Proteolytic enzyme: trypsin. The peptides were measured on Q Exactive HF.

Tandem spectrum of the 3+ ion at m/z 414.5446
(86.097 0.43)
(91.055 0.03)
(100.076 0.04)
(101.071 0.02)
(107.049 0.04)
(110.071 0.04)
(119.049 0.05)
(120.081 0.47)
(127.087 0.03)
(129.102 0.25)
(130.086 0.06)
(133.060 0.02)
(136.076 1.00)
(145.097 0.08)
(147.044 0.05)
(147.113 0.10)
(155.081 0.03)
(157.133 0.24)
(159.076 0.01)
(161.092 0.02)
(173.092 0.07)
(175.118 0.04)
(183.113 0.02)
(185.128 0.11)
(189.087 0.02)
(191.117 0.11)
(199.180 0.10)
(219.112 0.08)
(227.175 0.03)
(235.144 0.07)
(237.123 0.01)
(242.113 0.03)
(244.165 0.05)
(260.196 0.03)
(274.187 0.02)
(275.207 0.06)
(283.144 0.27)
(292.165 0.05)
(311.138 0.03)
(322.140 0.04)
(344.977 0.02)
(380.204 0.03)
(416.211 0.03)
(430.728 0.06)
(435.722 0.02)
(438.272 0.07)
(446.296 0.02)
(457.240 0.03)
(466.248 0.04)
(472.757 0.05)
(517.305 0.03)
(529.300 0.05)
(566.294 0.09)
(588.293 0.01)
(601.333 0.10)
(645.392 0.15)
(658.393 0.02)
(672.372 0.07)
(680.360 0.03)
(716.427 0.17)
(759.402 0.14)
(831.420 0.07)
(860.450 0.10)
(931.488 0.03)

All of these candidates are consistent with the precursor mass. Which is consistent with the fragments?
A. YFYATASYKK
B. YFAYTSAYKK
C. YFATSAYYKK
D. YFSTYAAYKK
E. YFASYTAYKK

YFATSAYYKK, choice C. b and y ions matched to peaks: 6 for A, 8 for B, 12 for C, 6 for D and 8 for E.

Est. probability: 99%
Peaks accounted for:
136.08	immonium Y
120.08	immonium F
283.14	a2
129.10	y1-H2O
759.40	y6
191.12	int FA-CO
147.11	y1
860.45	y7
601.33	y4
219.11	int FA
145.10	int AT-CO
672.37	y5
438.27	y3
173.09	int AT
130.09	y1-NH3
275.21	y2
430.73	y7^2
292.17	int YK
322.14	int SAY
466.25	y8^2
931.49	y8
311.14	b2
457.24	y8-H2O^2
380.20	y6^2
155.08	int AT-H2O
161.09	int TS-CO
189.09	int TS
159.08	int SA